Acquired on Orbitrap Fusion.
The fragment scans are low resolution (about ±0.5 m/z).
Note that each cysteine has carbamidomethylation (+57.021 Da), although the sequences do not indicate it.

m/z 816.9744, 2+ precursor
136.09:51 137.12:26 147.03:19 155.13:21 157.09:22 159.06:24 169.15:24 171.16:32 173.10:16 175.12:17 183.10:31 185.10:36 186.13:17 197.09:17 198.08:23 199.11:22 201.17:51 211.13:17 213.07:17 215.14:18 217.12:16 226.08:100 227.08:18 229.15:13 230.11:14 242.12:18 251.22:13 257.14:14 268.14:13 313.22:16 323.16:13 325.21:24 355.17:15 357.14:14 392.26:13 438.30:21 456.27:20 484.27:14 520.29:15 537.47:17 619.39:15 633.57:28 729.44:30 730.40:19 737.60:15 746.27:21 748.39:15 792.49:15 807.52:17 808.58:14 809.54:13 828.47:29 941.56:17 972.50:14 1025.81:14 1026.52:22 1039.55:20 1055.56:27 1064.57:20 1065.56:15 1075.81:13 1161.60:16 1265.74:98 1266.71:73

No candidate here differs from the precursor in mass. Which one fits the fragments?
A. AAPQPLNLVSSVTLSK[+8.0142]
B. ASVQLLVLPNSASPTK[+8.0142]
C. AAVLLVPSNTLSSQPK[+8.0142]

AAPQPLNLVSSVTLSK[+8.0142], labeled A.

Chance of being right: 0.99
Identified fragments: y(1) at 155.13; y(2) at 242.12; y(3) at 355.17; y(4)-H2O at 438.30; y(4) at 456.27; y(12)²⁺ at 633.57; y(7) at 729.44; y(8) at 828.47; y(9) at 941.56; y(10) at 1055.56; y(12) at 1265.74; y(12) iso1 at 1266.71